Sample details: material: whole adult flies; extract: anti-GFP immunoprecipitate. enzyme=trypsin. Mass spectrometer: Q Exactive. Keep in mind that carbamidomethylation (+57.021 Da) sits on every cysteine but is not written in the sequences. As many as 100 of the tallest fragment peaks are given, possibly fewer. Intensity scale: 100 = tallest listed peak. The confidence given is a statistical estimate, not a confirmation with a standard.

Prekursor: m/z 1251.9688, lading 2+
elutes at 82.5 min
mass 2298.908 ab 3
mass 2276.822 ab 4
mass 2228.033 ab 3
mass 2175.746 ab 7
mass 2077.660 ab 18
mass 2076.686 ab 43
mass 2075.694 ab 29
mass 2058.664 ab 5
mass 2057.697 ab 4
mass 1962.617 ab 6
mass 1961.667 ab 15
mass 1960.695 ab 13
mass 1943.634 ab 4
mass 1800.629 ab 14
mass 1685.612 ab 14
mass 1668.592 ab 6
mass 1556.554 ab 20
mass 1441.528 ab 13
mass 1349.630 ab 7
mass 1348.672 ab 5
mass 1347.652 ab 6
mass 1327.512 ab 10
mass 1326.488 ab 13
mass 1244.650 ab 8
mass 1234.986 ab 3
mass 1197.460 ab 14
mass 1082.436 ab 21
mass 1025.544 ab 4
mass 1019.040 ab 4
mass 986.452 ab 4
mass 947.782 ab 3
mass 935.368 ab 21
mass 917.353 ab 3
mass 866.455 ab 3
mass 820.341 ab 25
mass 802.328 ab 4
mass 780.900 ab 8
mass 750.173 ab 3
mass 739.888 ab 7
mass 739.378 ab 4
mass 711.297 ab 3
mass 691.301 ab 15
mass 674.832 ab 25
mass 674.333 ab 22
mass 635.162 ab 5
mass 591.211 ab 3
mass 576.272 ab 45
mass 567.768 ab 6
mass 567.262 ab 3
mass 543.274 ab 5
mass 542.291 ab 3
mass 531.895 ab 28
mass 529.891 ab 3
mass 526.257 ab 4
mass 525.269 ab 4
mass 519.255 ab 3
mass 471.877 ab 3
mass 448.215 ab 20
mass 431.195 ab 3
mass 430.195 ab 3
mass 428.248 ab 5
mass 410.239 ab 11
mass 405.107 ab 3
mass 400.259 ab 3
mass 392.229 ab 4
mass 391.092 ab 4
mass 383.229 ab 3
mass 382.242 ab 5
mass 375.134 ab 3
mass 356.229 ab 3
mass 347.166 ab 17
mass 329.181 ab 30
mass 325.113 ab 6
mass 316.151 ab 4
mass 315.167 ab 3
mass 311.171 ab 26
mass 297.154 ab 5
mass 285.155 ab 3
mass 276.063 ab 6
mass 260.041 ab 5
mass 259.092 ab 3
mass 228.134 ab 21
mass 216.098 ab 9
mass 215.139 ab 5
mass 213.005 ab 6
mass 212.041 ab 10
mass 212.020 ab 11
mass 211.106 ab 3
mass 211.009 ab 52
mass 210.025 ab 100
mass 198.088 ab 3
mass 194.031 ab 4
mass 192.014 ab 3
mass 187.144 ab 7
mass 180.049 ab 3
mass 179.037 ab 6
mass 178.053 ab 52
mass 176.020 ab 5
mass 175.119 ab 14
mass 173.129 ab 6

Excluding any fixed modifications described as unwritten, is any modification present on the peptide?
No reportable modification.

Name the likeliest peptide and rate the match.
INTVDCDEDDEDFDEDGATGDR
ID confidence: high, 99%

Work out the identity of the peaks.
175.119 y1
198.088 int(NT-18)
211.106 b2-17
216.098 int(NT)
228.134 b2
276.063 int(DC)
297.154 int(NTV-18)
311.171 b3-18
315.167 int(NTV)
316.151 int(TVD)
329.181 b3
347.166 y3
375.134 int(VDC)
391.092 int(DCD)
405.107 int(CDE)
410.239 b4-18
428.248 b4
430.195 int(NTVD)
431.195 y4-17
448.215 y4
519.255 y5
525.269 b5-18
526.257 b5-17
543.274 b5
576.272 y6
691.301 y7
802.328 y8-18
820.341 y8
917.353 y9-18
935.368 y9
1082.436 y10
1197.460 y11
1326.488 y12
1441.528 y13
1556.554 y14
1668.592 y15-17
1685.612 y15
1800.629 y16
1943.634 y17-17
2057.697 y18-18
2058.664 y18-17
2075.694 y18
2076.686 y18 isotope

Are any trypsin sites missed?
No missed sites.

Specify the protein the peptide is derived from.
H/ACA ribonucleoprotein complex non-core subunit NAF1 (CG10341, Q9VJ62), residues 232 to 253; it is shared, with other genes numbering 1.

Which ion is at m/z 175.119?
The peak at m/z 175.119 comes from y1, that is, the last residue (R), charge 1+.